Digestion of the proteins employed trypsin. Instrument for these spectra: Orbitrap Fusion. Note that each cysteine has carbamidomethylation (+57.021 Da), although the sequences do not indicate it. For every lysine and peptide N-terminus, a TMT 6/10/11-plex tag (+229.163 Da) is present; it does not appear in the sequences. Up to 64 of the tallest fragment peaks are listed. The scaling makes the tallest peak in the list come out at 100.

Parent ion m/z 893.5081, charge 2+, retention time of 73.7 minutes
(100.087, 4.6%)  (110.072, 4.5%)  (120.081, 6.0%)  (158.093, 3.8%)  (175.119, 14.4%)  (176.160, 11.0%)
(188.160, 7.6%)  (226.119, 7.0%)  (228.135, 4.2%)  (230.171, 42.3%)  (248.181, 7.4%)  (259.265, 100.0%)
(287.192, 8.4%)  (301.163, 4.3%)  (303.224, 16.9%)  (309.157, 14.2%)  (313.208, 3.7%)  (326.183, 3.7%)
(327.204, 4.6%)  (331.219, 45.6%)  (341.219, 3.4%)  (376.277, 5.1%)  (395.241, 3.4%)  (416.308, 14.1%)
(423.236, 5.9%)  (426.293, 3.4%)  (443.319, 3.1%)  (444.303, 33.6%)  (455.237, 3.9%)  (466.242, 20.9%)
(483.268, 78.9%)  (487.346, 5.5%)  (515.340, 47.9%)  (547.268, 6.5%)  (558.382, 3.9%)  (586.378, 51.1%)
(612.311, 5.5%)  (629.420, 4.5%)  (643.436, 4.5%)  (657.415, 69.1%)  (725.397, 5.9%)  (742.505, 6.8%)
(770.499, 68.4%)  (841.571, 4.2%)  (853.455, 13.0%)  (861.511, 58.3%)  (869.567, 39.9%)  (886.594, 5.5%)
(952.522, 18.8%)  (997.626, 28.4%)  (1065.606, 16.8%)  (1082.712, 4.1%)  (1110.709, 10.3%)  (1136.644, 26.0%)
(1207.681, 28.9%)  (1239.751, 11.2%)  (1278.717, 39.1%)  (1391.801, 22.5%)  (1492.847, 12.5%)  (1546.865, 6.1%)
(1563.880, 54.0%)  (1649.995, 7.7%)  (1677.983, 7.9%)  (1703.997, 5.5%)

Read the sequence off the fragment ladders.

The precursor appears at m/z 893.5081 with charge 2+; its neutral mass is 1785.002 Da.

Take a proton (1.007) as the start and read the b series from the N-terminus:
b1 331.219: +330.212 = T with the terminal +229.16
b2 444.303: +113.084 = L/I
b3 515.340: +71.037 = A
b4 586.378: +71.038 = A
b5 657.415: +71.037 = A
b6 770.499: +113.084 = L/I
b7 869.567: +99.068 = V
b8 997.626: +128.059 = Q
b9 1110.709: +113.083 = L/I
b10 1239.751: +129.042 = E
Subtracting water and the last b ion from MH+: 528.25 = an open gap

Result: TLAAALVQLE<gap 528.25>, incomplete where a mass is shown. I and L are not distinguished.

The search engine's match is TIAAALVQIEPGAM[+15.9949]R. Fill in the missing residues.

PGAM[+15.9949]R weighs 528.248, for the gap of 528.25.
Calculated mass 1785.002 Da; observed 1785.002 Da.

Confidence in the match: 99%
Fragment matches: 175.119 -> y(1); 547.268 -> y(5); 331.219 -> b(1); 444.303 -> b(2); 515.340 -> b(3); 586.378 -> b(4); 657.415 -> b(5); 770.499 -> b(6); 869.567 -> b(7); 997.626 -> b(8); 1110.709 -> b(9); 1239.751 -> b(10); 158.093 -> y(1)-NH3; 483.268 -> y(5)-CH4SO; 612.311 -> y(6)-CH4SO; 725.397 -> y(7)-CH4SO; 853.455 -> y(8)-CH4SO; 952.522 -> y(9)-CH4SO; 1065.606 -> y(10)-CH4SO; 1136.644 -> y(11)-CH4SO; 1207.681 -> y(12)-CH4SO; 1278.717 -> y(13)-CH4SO; 1391.801 -> y(14)-CH4SO; 426.293 -> b(2)-H2O; 303.224 -> a(1); 416.308 -> a(2); 487.346 -> a(3); 558.382 -> a(4); 629.420 -> a(5); 742.505 -> a(6); 841.571 -> a(7); 1082.712 -> a(9); 861.511 -> precursor-CH4SO++; 226.119 -> int PGA; 327.204 -> int IAAA; 341.219 -> int LVQ; 230.171 -> tag ion